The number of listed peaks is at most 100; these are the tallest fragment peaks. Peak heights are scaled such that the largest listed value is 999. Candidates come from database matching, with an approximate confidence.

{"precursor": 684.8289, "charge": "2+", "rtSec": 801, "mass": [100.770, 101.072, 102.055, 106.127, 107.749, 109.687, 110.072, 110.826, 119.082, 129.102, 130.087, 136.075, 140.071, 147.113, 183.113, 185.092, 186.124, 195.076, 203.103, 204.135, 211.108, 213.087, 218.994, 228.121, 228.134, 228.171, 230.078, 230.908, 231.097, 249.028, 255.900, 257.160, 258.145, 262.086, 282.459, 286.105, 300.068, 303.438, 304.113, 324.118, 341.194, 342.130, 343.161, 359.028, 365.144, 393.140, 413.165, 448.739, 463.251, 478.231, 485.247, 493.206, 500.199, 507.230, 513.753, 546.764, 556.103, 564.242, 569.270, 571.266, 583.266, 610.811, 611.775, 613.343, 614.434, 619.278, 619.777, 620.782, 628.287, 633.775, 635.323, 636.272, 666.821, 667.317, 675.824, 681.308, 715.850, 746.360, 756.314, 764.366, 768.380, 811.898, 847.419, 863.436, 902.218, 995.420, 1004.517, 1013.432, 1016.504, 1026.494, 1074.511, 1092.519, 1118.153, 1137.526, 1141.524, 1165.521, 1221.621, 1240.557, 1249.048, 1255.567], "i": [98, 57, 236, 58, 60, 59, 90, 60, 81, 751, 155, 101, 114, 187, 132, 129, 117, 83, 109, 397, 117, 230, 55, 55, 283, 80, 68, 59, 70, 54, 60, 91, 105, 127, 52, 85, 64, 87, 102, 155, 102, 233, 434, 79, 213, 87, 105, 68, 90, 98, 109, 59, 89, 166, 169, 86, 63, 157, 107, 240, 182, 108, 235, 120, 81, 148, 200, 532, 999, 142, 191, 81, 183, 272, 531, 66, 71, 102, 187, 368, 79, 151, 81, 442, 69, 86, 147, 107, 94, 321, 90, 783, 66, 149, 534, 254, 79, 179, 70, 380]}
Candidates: {"INDYVEKGSHGK plus a sodium ion in place of a proton (+21.982 Da), site not determined": "90%"}
Organism: Bos taurus
Measured neutral mass: 1367.643 Da
Fragment assignments:
110.072 → imm(H)
129.102 → y1-H2O
130.087 → y1-NH3
136.075 → imm(Y)
147.113 → y1
186.124 → y2-H2O
204.135 → y2
211.108 → b2-NH3
228.134 → b2
230.078 → int ND
341.194 → y3
343.161 → b3
393.140 → int NDY
485.247 → y5
513.753 → y9²⁺
571.266 → y10²⁺
583.266 → b10²⁺
611.775 → b11²⁺
613.343 → y6
619.278 → y11-H2O²⁺
619.777 → y11-NH3²⁺
628.287 → y11²⁺
675.824 → parent-H2O²⁺
746.360 → y7-H2O
756.314 → b6
764.366 → y7
863.436 → y8
1026.494 → y9
1137.526 → a10
1141.524 → y10
1165.521 → b10
1255.567 → y11

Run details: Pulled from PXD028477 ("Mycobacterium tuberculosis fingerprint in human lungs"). The study covers Homo sapiens and Mycobacterium tuberculosis H37Rv. Sample details: material: exhaled breath condensate; extract: total protein, trypsin digest. Protease for the digest: trypsin. Instrument for these spectra: Q Exactive HF-X.